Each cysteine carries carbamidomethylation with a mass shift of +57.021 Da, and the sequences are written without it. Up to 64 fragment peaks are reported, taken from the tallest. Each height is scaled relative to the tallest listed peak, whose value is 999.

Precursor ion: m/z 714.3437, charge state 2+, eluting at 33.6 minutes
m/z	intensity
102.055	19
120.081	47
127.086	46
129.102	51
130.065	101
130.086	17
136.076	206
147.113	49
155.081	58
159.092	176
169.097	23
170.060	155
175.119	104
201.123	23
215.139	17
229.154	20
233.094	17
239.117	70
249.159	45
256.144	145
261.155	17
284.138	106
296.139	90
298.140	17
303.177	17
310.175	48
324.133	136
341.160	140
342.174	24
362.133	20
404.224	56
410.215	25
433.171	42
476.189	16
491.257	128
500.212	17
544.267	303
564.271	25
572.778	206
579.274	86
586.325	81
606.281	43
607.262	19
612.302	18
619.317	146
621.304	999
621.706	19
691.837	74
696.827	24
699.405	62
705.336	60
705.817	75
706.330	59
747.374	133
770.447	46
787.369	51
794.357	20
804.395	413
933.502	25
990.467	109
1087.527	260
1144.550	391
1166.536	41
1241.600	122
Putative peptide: WPGPWGQQSTQR (prob. 99%)
Formula: C64H90N20O18
Calculated mass: 1426.6742 Da
Error: -0.9 ppm
Share of listed intensity explained: 68%
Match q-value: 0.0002
Fragment matches:
int. PG-28	127.09
int. PG	155.08
imm. W	159.09
y1	175.12
a2	256.14
b2	284.14
y2	303.18
b3	341.16
y3	404.22
y4	491.26
y9(2+)	544.27
y10(2+)	572.78
b5-18	606.28
y11-18(2+)	612.30
y5	619.32
y11(2+)	621.30
p-18(2+)	705.34
y6	747.37
y7-17	787.37
y7	804.40
y8	990.47
y9	1087.53
y10	1144.55
y11	1241.60

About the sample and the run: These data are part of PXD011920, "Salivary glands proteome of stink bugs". Cleavage enzyme: trypsin. Instrument used: Q Exactive Plus.